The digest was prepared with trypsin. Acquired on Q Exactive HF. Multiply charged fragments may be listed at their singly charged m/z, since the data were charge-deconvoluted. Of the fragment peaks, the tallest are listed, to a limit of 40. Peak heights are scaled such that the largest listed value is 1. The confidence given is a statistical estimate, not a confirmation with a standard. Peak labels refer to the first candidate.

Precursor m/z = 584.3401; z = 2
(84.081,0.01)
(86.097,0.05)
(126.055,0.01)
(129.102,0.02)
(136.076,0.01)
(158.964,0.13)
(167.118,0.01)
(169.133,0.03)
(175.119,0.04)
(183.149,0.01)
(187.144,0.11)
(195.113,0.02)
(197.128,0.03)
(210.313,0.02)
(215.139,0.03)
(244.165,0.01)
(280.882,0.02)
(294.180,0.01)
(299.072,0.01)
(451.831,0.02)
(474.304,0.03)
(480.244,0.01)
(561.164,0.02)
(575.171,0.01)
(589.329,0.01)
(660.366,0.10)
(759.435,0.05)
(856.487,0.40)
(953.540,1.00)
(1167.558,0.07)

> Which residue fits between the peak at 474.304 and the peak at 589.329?
The peaks are 115.025 apart, matching aspartate (D) with residue mass 115.027.

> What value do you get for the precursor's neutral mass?
1166.666 Da, obtained as 2 × (m/z − 1.00728).

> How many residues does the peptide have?
Residue count: 11.

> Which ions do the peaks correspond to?
953.540 -> y9 | 856.487 -> y8 | 187.144 -> a2 | 660.366 -> y6 | 759.435 -> y7 | 86.097 -> immonium L/I | 175.119 -> y1 | 215.139 -> b2 | 474.304 -> y4 | 197.128 -> b2-H2O | 195.113 -> PP internal | 294.180 -> b3-H2O | 589.329 -> y5 | 480.244 -> PPVAD internal | 167.118 -> PP-CO internal

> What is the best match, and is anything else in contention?
TIPPVADTVVR, almost certain, 99%

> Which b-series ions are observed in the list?
b2.

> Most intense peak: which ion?
That's y9 at m/z 953.540, in other words the last 9 residues (PPVADTVVR), charge 1+.